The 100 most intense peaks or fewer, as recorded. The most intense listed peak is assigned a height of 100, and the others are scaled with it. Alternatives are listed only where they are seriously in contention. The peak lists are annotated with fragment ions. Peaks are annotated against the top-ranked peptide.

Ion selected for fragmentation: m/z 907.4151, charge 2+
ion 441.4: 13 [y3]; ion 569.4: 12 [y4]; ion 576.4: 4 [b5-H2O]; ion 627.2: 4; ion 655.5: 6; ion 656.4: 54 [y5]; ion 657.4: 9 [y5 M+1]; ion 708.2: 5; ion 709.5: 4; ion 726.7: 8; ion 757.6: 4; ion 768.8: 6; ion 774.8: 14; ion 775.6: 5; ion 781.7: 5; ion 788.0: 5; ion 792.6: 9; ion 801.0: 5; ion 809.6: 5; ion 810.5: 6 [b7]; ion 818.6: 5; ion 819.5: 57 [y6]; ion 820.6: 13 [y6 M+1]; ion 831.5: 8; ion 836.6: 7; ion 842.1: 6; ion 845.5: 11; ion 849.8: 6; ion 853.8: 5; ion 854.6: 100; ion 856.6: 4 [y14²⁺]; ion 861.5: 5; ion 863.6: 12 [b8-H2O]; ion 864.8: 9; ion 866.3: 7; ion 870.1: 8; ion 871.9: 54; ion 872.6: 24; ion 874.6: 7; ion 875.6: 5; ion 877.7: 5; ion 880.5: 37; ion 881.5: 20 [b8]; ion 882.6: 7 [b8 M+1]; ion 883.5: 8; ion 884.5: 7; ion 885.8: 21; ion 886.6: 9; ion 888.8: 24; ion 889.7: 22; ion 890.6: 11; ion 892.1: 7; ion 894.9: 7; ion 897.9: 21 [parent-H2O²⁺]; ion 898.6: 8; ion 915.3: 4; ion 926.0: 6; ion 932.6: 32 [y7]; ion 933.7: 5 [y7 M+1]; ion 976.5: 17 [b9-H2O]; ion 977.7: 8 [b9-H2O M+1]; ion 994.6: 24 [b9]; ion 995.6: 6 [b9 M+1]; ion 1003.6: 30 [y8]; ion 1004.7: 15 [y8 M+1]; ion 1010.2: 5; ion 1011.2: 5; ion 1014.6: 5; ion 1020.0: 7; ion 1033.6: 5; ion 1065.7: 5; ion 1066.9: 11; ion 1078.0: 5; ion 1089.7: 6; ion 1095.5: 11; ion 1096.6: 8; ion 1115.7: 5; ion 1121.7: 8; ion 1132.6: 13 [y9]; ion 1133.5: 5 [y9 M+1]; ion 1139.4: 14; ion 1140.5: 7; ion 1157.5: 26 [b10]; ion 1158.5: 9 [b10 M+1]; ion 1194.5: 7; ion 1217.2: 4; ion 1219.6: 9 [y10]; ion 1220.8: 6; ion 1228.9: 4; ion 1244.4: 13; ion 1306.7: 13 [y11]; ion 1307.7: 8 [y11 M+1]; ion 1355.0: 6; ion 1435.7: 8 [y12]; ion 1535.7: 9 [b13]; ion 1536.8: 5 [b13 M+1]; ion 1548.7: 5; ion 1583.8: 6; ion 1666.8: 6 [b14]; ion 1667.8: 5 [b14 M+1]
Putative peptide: TYLESSEALYSQYMK selected as M+1
Chance of being right: 90%
Mods: none | Chemical formula: C81H121N17O28S | Calculated monoisotopic mass: 1811.8288 Da | Explained intensity: 41% | Bonds covered: 13 of 14 | Protein: KIF-binding protein (Kifbp, Q6ZPU9) | Protein's organism: Mus musculus | Observed mass: 1812.816 Da (M+1 peak) | Order taken from the database: Y2-L3

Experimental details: The sample was obtained from Mus musculus. Sample conditions: run type: fraction series; material: brain; extract: whole proteome, in-gel tryptic digest; fraction: 6. The peptides result from digestion with trypsin. Instrument: LTQ Orbitrap, CID. MS2 resolution: low (0.5 m/z tolerance).